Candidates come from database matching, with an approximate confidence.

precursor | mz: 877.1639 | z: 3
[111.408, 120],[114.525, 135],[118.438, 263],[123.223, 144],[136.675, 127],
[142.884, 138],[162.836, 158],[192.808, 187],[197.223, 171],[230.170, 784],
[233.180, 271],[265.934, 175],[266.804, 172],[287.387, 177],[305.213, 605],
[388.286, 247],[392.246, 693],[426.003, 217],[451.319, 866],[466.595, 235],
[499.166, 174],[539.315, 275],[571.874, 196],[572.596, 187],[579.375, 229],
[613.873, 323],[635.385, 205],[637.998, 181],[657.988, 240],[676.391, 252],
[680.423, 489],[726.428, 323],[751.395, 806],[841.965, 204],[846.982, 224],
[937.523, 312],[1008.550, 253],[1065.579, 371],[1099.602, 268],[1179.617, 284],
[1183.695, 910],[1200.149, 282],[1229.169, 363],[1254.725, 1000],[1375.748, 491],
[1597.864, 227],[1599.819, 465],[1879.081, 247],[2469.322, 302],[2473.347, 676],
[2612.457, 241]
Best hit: [TMTpro]-SFPDK[TMTpro]APVNGAEQTQK[TMTpro], very strong
Mass error: +0.2 ppm
Intensity explained: 49%
Bonds covered: 13 of 15
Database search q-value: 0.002
Protein's organism: Mus musculus
Peak assignments: 305.213 is tag ion, 392.246 is b_1, 451.319 is y_1, 539.315 is b_2, 579.375 is y_2, 676.391 is b_7^2, 680.423 is y_3, 751.395 is b_4, 846.982 is b_11^2, 937.523 is y_5, 1008.550 is y_6, 1065.579 is y_7, 1179.617 is y_8, 1183.695 is b_5, 1254.725 is b_6, 1375.748 is y_10, 1879.081 is y_12

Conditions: The sample originates from Mus musculus. Sample details: strain: C57BL/6J; genotype: wild type; mixed in run: ages 6, 15, 24 and 30 months. Digested with trypsin. These spectra were measured on Orbitrap Fusion Lumos.